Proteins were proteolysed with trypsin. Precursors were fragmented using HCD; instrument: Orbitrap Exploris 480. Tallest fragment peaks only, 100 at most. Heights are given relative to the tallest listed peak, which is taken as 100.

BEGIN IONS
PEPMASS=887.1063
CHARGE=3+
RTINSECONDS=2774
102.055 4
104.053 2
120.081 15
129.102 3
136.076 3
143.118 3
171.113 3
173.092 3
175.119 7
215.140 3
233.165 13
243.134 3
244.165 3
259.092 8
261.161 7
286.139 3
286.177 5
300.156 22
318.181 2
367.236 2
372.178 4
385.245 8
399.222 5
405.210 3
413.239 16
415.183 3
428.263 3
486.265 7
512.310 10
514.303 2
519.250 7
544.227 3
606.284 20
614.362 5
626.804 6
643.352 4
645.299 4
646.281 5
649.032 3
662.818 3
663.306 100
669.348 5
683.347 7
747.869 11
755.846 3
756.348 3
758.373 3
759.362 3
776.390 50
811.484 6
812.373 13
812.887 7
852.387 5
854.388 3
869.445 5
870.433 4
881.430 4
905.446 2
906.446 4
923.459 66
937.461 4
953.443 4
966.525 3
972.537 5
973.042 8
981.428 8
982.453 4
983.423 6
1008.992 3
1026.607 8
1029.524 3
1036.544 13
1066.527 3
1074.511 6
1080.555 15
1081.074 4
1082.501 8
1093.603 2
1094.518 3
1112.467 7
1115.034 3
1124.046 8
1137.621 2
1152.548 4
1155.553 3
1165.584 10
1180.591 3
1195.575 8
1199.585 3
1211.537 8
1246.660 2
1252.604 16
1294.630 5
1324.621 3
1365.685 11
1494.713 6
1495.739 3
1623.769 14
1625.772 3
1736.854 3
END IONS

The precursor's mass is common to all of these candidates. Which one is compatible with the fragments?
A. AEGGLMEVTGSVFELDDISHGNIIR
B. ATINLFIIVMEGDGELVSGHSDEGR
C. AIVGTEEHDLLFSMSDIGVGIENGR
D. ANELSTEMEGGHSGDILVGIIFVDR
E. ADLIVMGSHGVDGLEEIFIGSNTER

Best fit: E

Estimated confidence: 99%
Ions assigned:
m/z 663.306: y(6)
m/z 923.459: y(8)
m/z 776.390: y(7)
m/z 300.156: b(3)
m/z 606.284: y(5)
m/z 413.239: b(4)
m/z 1252.604: b(13)
m/z 120.081: F immonium
m/z 1080.555: b(11)
m/z 1623.769: b(16)
m/z 233.165: int(IF-CO)
m/z 1036.544: y(9)
m/z 747.869: b(15)²⁺
m/z 1365.685: b(14)
m/z 512.310: b(5)
m/z 1165.584: y(10)
m/z 259.092: int(EE)
m/z 1195.575: b(12)
m/z 385.245: a(4)
m/z 1124.046: y(21)²⁺
m/z 175.119: y(1)
m/z 683.347: b(14)²⁺
m/z 261.161: int(IF)
m/z 519.250: y(4)
m/z 626.804: b(13)²⁺
m/z 1074.511: y(20)²⁺
m/z 1494.713: b(15)
m/z 1294.630: y(11)
m/z 646.281: y(6)-NH3
m/z 881.430: precursor-NH3³⁺
m/z 102.055: E immonium
m/z 906.446: b(9)-H2O
m/z 643.352: b(6)
m/z 645.299: y(6)-H2O
m/z 372.178: int(LEE)
m/z 405.210: y(3)
m/z 1736.854: b(17)
m/z 759.362: y(7)-NH3
m/z 415.183: int(DGLE)
m/z 286.139: int(DGL)
m/z 215.140: int(LE-CO)
m/z 143.118: int(GL-CO)
m/z 1115.034: y(21)-H2O²⁺
m/z 1180.591: y(22)²⁺
m/z 171.113: int(GL)
m/z 1008.992: y(19)²⁺
m/z 243.134: int(LE)
m/z 758.373: y(7)-H2O
m/z 104.053: M immonium
m/z 318.181: int(FIG)
m/z 905.446: y(8)-H2O